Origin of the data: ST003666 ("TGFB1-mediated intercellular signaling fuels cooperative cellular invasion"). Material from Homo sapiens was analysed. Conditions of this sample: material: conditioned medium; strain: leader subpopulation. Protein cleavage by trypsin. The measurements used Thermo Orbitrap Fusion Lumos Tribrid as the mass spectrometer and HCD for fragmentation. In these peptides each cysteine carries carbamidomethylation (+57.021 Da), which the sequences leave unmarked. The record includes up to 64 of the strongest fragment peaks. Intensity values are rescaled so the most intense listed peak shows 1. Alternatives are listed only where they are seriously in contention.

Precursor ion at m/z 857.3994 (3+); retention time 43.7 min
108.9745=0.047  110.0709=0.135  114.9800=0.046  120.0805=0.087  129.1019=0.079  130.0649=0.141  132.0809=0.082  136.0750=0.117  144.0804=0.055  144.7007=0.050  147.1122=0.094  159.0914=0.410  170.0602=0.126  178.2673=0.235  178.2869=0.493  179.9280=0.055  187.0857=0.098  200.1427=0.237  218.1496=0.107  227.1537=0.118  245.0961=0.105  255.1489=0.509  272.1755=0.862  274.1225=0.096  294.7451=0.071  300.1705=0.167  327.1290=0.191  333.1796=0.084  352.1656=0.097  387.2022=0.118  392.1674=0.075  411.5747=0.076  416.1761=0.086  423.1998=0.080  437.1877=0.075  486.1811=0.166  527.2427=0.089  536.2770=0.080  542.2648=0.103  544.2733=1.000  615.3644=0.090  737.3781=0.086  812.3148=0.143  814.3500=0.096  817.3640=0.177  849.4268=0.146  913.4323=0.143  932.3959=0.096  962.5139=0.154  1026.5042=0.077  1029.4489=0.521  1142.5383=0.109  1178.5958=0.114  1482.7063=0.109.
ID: WLSEPM(ox)FVDAHVIPDGTDPNDAK
Match probability: 90%
Explained intensity: 52% | Bond coverage: 10 of 22 | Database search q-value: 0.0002 | Species: Homo sapiens | Observed mass: 2569.176 Da | Residues the ladder does not order: W1-L2, E4-V12, G16-D18, P19-N20
Assigned peaks: 110.0709: immonium H, 120.0805: immonium F, 129.1019: y1-H2O, 147.1122: y1, 159.0914: immonium W, 218.1496: y2, 245.0961: internal PM(ox), 272.1755: a2, 300.1705: b2, 327.1290: internal DPN, 333.1796: y3, 387.2022: b3, 423.1998: internal VDAH, 486.1811: internal PDGTD, 527.2427: y5-NH3, 544.2733: y5, 817.3640: y8, 932.3959: y9, 1029.4489: y10, 1142.5383: y11